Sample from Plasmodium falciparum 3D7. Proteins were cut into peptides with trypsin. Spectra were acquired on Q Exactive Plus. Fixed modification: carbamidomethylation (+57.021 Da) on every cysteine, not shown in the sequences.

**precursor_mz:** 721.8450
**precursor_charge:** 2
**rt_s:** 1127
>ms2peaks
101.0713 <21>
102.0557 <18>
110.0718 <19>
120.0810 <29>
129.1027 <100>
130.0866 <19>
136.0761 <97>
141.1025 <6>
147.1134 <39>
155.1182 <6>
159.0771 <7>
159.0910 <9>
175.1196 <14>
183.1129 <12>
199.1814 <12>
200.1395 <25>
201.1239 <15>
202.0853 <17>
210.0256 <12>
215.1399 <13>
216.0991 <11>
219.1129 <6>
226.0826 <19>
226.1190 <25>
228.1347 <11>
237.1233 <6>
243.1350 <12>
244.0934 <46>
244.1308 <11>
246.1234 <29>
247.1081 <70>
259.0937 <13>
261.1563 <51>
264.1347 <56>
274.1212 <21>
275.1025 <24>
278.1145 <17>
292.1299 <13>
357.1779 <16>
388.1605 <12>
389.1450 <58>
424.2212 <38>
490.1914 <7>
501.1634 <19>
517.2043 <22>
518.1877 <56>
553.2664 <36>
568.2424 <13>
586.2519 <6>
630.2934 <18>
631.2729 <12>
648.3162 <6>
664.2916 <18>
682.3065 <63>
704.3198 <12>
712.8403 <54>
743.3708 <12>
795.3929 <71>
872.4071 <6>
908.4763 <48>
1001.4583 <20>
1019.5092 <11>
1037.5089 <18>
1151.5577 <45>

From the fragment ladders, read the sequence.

At charge 2+, a precursor m/z of 721.8450 gives a neutral mass of 1441.675 Da.

y series from the C-terminal end, starting value H2O + H+ (19.018):
y1 147.1134: +128.0956 = K
y2 261.1563: +114.0429 = N
y3 424.2212: +163.0649 = Y
y4 553.2664: +129.0452 = E
y5 682.3065: +129.0401 = E
y6 795.3929: +113.0864 = L/I
y7 908.4763: +113.0834 = L/I
y8 1037.5089: +129.0326 = E
y9 1151.5577: +114.0488 = N
From the end of the y ladder to the whole peptide (MH+): 291.13 = a gap that fits Q + Y (order open)

These steps get as far as <291.13>NELLEEYNK, leaving the gaps open. Leu and Ile weigh the same, so both are written L.

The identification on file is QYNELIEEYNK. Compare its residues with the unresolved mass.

QY weighs 291.122, for the gap of 291.13.
Peptide mass: 1441.673 Da (calculated).

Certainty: very high
Annotated peaks:
y1: 147.11
y2: 261.16
y3: 424.22
y4: 553.27
y5: 682.31
y6: 795.39
y7: 908.48
y8: 1037.51
y9: 1151.56
b2: 292.13
y1-H2O: 129.10
y1-NH3: 130.09
y2-NH3: 244.13
y5-H2O: 664.29
y8-H2O: 1019.51
b2-H2O: 274.12
b2-NH3: 275.10
b3-H2O: 388.16
b3-NH3: 389.15
b4-H2O: 517.20
b4-NH3: 518.19
b5-H2O: 630.29
b5-NH3: 631.27
b6-H2O: 743.37
b8-H2O: 1001.46
a1: 101.07
a2: 264.13
prec-H2O^2+: 712.84
internal EL-CO: 215.14
internal NE-CO: 216.10
internal NE-H2O: 226.08
internal EL: 243.14
internal NE: 244.09
internal EE: 259.09
internal YN: 278.11
internal NEL: 357.18
E immonium: 102.06
Y immonium: 136.08